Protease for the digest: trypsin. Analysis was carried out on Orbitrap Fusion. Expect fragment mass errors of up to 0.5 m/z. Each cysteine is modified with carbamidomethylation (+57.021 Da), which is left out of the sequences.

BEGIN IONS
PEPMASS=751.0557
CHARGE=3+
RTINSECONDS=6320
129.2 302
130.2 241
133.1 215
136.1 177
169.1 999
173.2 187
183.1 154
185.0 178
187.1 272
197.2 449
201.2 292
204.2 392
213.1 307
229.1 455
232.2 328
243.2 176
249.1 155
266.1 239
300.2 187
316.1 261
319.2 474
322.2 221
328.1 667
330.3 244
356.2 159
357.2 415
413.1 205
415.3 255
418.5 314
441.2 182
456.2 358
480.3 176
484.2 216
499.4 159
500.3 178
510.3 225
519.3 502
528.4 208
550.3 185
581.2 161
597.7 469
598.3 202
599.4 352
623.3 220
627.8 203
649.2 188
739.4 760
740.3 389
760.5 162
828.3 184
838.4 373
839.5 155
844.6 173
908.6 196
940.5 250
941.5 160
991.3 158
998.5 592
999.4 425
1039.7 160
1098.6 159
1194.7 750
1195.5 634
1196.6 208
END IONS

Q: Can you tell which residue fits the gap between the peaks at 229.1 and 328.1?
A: The peaks are 99.0 apart, matching valine (V) with residue mass 99.1.

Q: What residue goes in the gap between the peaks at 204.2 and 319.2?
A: Observed difference: 115.0. Matching residue: aspartate (D). Residue mass: 115.0.

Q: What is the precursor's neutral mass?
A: From (m/z − 1.00728) × 3 we get 2250.145 Da.

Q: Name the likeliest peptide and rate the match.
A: LDVLSSLETVPVCVGYTVDGK, very strong

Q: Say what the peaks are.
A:
mz,ion
739.4,y7
1194.7,y11
328.1,b3
1195.5,y11 iso1
998.5,y9
519.3,y5
319.2,y3
597.7,y11²⁺
229.1,b2
999.4,y9 iso1
204.2,y2
740.3,y7 iso1
838.4,y8
129.2,y1-H2O
201.2,a2
940.5,b9-H2O
510.3,b5-H2O
528.4,b5
908.6,b17-H2O²⁺
300.2,a3
441.2,b4
136.1,imm(Y)
941.5,b9-H2O iso1